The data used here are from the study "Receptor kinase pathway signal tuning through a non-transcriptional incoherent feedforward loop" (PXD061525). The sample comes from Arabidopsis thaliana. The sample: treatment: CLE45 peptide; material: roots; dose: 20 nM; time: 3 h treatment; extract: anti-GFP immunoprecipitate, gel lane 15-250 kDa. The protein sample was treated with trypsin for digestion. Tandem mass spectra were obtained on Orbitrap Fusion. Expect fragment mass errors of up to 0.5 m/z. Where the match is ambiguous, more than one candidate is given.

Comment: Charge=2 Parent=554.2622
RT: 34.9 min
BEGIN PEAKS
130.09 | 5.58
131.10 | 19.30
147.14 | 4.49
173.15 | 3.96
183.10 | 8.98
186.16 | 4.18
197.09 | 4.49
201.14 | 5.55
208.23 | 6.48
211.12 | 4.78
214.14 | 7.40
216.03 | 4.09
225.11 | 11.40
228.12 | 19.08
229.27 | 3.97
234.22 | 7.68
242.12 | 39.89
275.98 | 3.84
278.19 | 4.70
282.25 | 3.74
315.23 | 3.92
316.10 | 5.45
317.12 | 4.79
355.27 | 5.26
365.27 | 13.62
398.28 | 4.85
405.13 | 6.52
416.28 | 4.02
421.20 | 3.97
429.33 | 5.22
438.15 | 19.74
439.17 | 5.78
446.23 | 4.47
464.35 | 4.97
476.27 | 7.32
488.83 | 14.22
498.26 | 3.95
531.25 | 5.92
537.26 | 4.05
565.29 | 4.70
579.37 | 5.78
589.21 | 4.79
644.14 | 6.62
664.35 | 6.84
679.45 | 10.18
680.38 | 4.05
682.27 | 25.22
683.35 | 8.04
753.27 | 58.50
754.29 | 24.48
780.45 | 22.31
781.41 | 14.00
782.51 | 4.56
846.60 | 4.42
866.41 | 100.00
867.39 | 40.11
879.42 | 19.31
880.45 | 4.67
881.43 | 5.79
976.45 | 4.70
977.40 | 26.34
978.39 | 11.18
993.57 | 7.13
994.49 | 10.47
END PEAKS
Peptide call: LQLAEDC[Carbamidomethyl]MK 0.99
Modified residues: carbamidomethylation on C7
Chemical formula: C45H78N12O16S2
Calculated mass: 1106.5100 Da
Mass error: -0.2 ppm
Explained intensity: 60%
Cleavages seen: 7 of 8
Residues whose order the peaks leave open: E5-D6
Explained peaks:
BEGIN PEAKS
130.09 | 5.58 (y1-NH3)
131.10 | 19.30 (?)
147.14 | 4.49 (y1)
173.15 | 3.96 (?)
183.10 | 8.98 (?)
186.16 | 4.18 (?)
197.09 | 4.49 (?)
201.14 | 5.55 (?)
208.23 | 6.48 (?)
211.12 | 4.78 (?)
214.14 | 7.40 (a2)
216.03 | 4.09 (?)
225.11 | 11.40 (b2-NH3)
228.12 | 19.08 (?)
229.27 | 3.97 (?)
234.22 | 7.68 (?)
242.12 | 39.89 (b2)
275.98 | 3.84 (?)
278.19 | 4.70 (y2)
282.25 | 3.74 (?)
315.23 | 3.92 (?)
316.10 | 5.45 (?)
317.12 | 4.79 (?)
355.27 | 5.26 (b3)
365.27 | 13.62 (?)
398.28 | 4.85 (a4)
405.13 | 6.52 (?)
416.28 | 4.02 (?)
421.20 | 3.97 (y3-NH3)
429.33 | 5.22 (?)
438.15 | 19.74 (y3)
439.17 | 5.78 (y3 13C)
446.23 | 4.47 (?)
464.35 | 4.97 (?)
476.27 | 7.32 (?)
488.83 | 14.22 (y8-H2O^2+)
498.26 | 3.95 (?)
531.25 | 5.92 (?)
537.26 | 4.05 (b5-H2O)
565.29 | 4.70 (?)
579.37 | 5.78 (?)
589.21 | 4.79 (?)
644.14 | 6.62 (?)
664.35 | 6.84 (?)
679.45 | 10.18 (?)
680.38 | 4.05 (?)
682.27 | 25.22 (y5)
683.35 | 8.04 (y5 13C)
753.27 | 58.50 (y6)
754.29 | 24.48 (y6 13C)
780.45 | 22.31 (?)
781.41 | 14.00 (?)
782.51 | 4.56 (?)
846.60 | 4.42 (?)
866.41 | 100.00 (y7)
867.39 | 40.11 (y7 13C)
879.42 | 19.31 (?)
880.45 | 4.67 (?)
881.43 | 5.79 (?)
976.45 | 4.70 (y8-H2O)
977.40 | 26.34 (y8-NH3)
978.39 | 11.18 (y8-NH3 13C)
993.57 | 7.13 (?)
994.49 | 10.47 (y8)
END PEAKS